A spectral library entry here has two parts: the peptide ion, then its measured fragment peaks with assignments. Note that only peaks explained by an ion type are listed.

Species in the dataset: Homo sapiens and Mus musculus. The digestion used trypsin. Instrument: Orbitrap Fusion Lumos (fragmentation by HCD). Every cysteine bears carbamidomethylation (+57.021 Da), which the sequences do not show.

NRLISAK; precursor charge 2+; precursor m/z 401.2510
mz[147.113] = 67 [y1]
mz[159.077] = 2 [int SA]
mz[200.139] = 6 [y2-H2O]
mz[201.123] = 4 [y2-NH3]
mz[218.150] = 25 [y2]
mz[253.141] = 1 [b2-H2O]
mz[254.125] = 13 [b2-NH3]
mz[271.151] = 16 [b2]
mz[283.674] = 3 [b5-H2O^2+]
mz[287.172] = 3 [y3-H2O]
mz[292.680] = 3 [b5^2+]
mz[305.182] = 26 [y3]
mz[344.229] = 1 [y6^2+]
mz[356.241] = 5 [a3]
mz[367.209] = 9 [b3-NH3]
mz[384.235] = 21 [b3]
mz[392.245] = 7 [prec-H2O^2+]
mz[392.738] = 14 [prec-NH3^2+]
mz[418.266] = 7 [y4]
mz[469.324] = 21 [a4]
mz[480.293] = 6 [b4-NH3]
mz[497.319] = 41 [b4]
mz[531.349] = 7 [y5]
mz[556.356] = 14 [a5]
mz[566.340] = 38 [b5-H2O]
mz[584.351] = 71 [b5]
mz[627.393] = 100 [a6]
mz[637.377] = 9 [b6-H2O]
mz[638.366] = 5 [b6-NH3]
mz[655.388] = 90 [b6]
Probability: 0.99

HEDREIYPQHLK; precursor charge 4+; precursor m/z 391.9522
mz[147.113] = 18 [y1]
mz[199.132] = 12 [y3^2+]
mz[223.155] = 28 [int HL-CO]
mz[226.119] = 8 [int PQ]
mz[239.114] = 5 [a2]
mz[242.186] = 3 [y2-H2O]
mz[249.098] = 31 [b2-H2O]
mz[251.150] = 41 [int HL]
mz[260.197] = 23 [y2]
mz[266.125] = 4 [int QH]
mz[267.109] = 10 [b2]
mz[269.622] = 13 [b4^2+]
mz[311.687] = 9 [y5^2+]
mz[334.144] = 98 [b5^2+]
mz[363.179] = 10 [int PQH]
mz[379.209] = 4 [int QHL]
mz[379.245] = 3 [y3-H2O]
mz[382.136] = 4 [b3]
mz[387.696] = 17 [prec-NH3^4+]
mz[387.947] = 11 [prec-NH3^4+ 13C]
mz[397.256] = 32 [y3]
mz[399.235] = 3 [int REI]
mz[401.178] = 5 [int EDR]
mz[472.217] = 100 [b7^2+]
mz[476.261] = 5 [int PQHL]
mz[507.304] = 6 [y4-H2O]
mz[508.288] = 27 [y4-NH3]
mz[514.263] = 6 [int DREI]
mz[520.744] = 12 [b8^2+]
mz[525.315] = 7 [y4]
mz[530.220] = 8 [int EDRE]
mz[584.773] = 15 [b9^2+]
mz[605.342] = 4 [y5-NH3]
mz[622.367] = 25 [y5]
mz[650.252] = 4 [b5-NH3]
mz[667.279] = 17 [b5]
mz[752.368] = 12 [a6]
mz[780.363] = 39 [b6]
mz[915.431] = 8 [a7]
mz[943.426] = 37 [b7]
mz[1168.536] = 5 [b9]
Probability: 0.99

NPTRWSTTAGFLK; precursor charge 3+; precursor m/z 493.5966
mz[147.113] = 38 [y1]
mz[159.092] = 11 [W immonium]
mz[184.108] = 7 [a2]
mz[195.077] = 12 [b2-NH3]
mz[212.103] = 7 [b2]
mz[242.187] = 5 [y2-H2O]
mz[260.197] = 27 [y2]
mz[268.166] = 6 [y5^2+]
mz[276.137] = 12 [int AGF]
mz[318.690] = 11 [y6^2+]
mz[319.656] = 14 [b5-NH3^2+]
mz[355.209] = 5 [int PTR]
mz[361.175] = 7 [int STTA]
mz[407.266] = 10 [y3]
mz[455.583] = 61 [y12^3+]
mz[464.287] = 79 [y4]
mz[469.253] = 5 [b4]
mz[535.325] = 100 [y5]
mz[583.820] = 16 [y10^2+]
mz[625.339] = 14 [y11-H2O^2+]
mz[628.322] = 7 [int PTRWS]
mz[634.344] = 73 [y11^2+]
mz[636.372] = 88 [y6]
mz[638.305] = 6 [b5-NH3]
mz[673.865] = 5 [y12-H2O^2+]
mz[674.359] = 5 [y12-NH3^2+]
mz[682.870] = 74 [y12^2+]
mz[725.338] = 7 [b6-NH3]
mz[729.369] = 5 [int PTRWST]
mz[737.420] = 35 [y7]
mz[742.364] = 6 [b6]
mz[824.452] = 12 [y8]
mz[826.385] = 5 [b7-NH3]
mz[843.411] = 5 [b7]
mz[1010.529] = 6 [y9]
mz[1072.517] = 6 [b10]
Probability: 0.99

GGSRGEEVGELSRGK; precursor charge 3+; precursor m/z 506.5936
mz[147.113] = 4 [y1]
mz[159.076] = 3 [int GE-CO]
mz[183.113] = 2 [int LS-H2O]
mz[187.071] = 9 [int GE]
mz[201.123] = 2 [int LS]
mz[280.680] = 10 [y5^2+]
mz[328.144] = 3 [b7-H2O^2+]
mz[336.195] = 7 [y6-H2O^2+]
mz[337.149] = 4 [b7^2+]
mz[345.201] = 4 [y6^2+]
mz[358.184] = 2 [b4]
mz[360.236] = 2 [y3]
mz[364.706] = 3 [y7-H2O^2+]
mz[373.711] = 19 [y7^2+]
mz[386.685] = 2 [b8^2+]
mz[414.239] = 2 [y8-H2O^2+]
mz[415.195] = 2 [b9^2+]
mz[423.245] = 9 [y8^2+]
mz[447.267] = 37 [y4]
mz[479.714] = 2 [b10^2+]
mz[487.768] = 1 [y9^2+]
mz[500.589] = 3 [prec-H2O^3+]
mz[526.235] = 2 [b6-H2O]
mz[542.338] = 2 [y5-H2O]
mz[543.286] = 2 [y10-H2O^2+]
mz[543.326] = 2 [y5-NH3]
mz[544.247] = 12 [b6]
mz[560.351] = 43 [y5]
mz[645.294] = 8 [a7]
mz[658.850] = 2 [y12^2+]
mz[671.383] = 3 [y6-H2O]
mz[673.290] = 100 [b7]
mz[677.327] = 5 [b14-H2O^2+]
mz[689.393] = 22 [y6]
mz[728.404] = 9 [y7-H2O]
mz[729.395] = 4 [y7-NH3]
mz[744.363] = 6 [a8]
mz[746.415] = 87 [y7]
mz[772.358] = 24 [b8]
mz[829.379] = 20 [b9]
mz[845.481] = 6 [y8]
mz[930.427] = 3 [a10]
mz[958.420] = 20 [b10]
Probability: 0.99

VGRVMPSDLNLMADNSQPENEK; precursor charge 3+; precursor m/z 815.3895
mz[147.113] = 3 [y1]
mz[200.139] = 3 [int LN-CO]
mz[217.137] = 2 [int LM-CO]
mz[227.102] = 3 [int PE]
mz[228.134] = 6 [int LN]
mz[245.132] = 2 [int LM]
mz[258.145] = 3 [y2-H2O]
mz[276.156] = 3 [y2]
mz[300.119] = 4 [int PSD]
mz[313.199] = 2 [b3]
mz[318.112] = 2 [int MAD]
mz[341.146] = 5 [int PEN]
mz[373.172] = 4 [y3-NH3]
mz[388.147] = 3 [int ADNS]
mz[390.198] = 12 [y3]
mz[412.266] = 2 [b4]
mz[413.206] = 2 [int PSDL]
mz[421.713] = 7 [b8^2+]
mz[442.193] = 2 [int SQPE]
mz[470.189] = 8 [int PENE]
mz[478.256] = 10 [b9^2+]
mz[515.313] = 3 [a5]
mz[519.241] = 3 [y4]
mz[526.764] = 2 [b10-NH3^2+]
mz[527.247] = 7 [int PSDLN]
mz[535.277] = 29 [b10^2+]
mz[543.307] = 28 [b5]
mz[583.308] = 3 [b11-NH3^2+]
mz[591.819] = 28 [b11^2+]
mz[598.284] = 5 [y5-H2O]
mz[599.268] = 8 [y5-NH3]
mz[616.294] = 100 [y5]
mz[640.330] = 5 [int PSDLNL]
mz[648.826] = 2 [b12-NH3^2+]
mz[649.330] = 2 [b12-NH3^2+ 13C]
mz[657.340] = 3 [b12^2+]
mz[726.342] = 4 [y6-H2O]
mz[727.328] = 7 [y6-NH3]
mz[727.393] = 3 [b7]
mz[744.353] = 4 [y6]
mz[824.407] = 2 [b8-H2O]
mz[831.384] = 12 [y7]
mz[842.418] = 41 [b8]
mz[850.910] = 3 [b16^2+]
mz[928.402] = 4 [y8-NH3]
mz[945.427] = 13 [y8]
mz[955.503] = 21 [b9]
mz[1041.548] = 4 [a10]
mz[1043.429] = 6 [y9-NH3]
mz[1052.526] = 2 [b10-NH3]
mz[1060.453] = 25 [y9]
mz[1069.546] = 56 [b10]
mz[1113.481] = 3 [y10-H2O]
mz[1114.466] = 10 [y10-NH3]
mz[1131.491] = 41 [y10]
mz[1154.634] = 12 [a11]
mz[1182.629] = 22 [b11]
mz[1244.522] = 2 [y11-H2O]
mz[1245.508] = 7 [y11-NH3]
mz[1262.531] = 24 [y11]
mz[1285.670] = 3 [a12]
mz[1296.644] = 2 [b12-NH3]
mz[1313.670] = 11 [b12]
mz[1375.615] = 4 [y12]
mz[1384.706] = 5 [b13]
mz[1489.659] = 2 [y13]
mz[1499.734] = 4 [b14]
Probability: 0.99

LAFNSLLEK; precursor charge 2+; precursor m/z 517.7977
mz[147.113] = 4 [y1]
mz[157.134] = 35 [a2]
mz[185.129] = 26 [b2]
mz[191.118] = 3 [int AF-CO]
mz[219.113] = 1 [int AF]
mz[258.145] = 4 [y2-H2O]
mz[262.119] = 4 [int FN]
mz[276.156] = 5 [y2]
mz[315.167] = 2 [int NSL]
mz[331.141] = 1 [int FNS-H2O]
mz[332.197] = 1 [b3]
mz[349.151] = 3 [int FNS]
mz[389.240] = 8 [y3]
mz[416.732] = 2 [y7-H2O^2+]
mz[417.222] = 3 [y7-NH3^2+]
mz[425.737] = 6 [y7^2+]
mz[428.251] = 2 [int NSLL]
mz[462.234] = 2 [int FNSL]
mz[502.324] = 5 [y4]
mz[515.261] = 2 [b5-H2O]
mz[533.273] = 1 [b5]
mz[589.356] = 16 [y5]
mz[628.340] = 1 [b6-H2O]
mz[646.356] = 1 [b6]
mz[685.389] = 1 [y6-H2O]
mz[686.368] = 4 [y6-NH3]
mz[703.398] = 34 [y6]
mz[832.455] = 2 [y7-H2O]
mz[833.440] = 4 [y7-NH3]
mz[850.466] = 100 [y7]
mz[903.490] = 1 [y8-H2O]
mz[904.476] = 2 [y8-NH3]
mz[921.503] = 52 [y8]
Probability: 0.99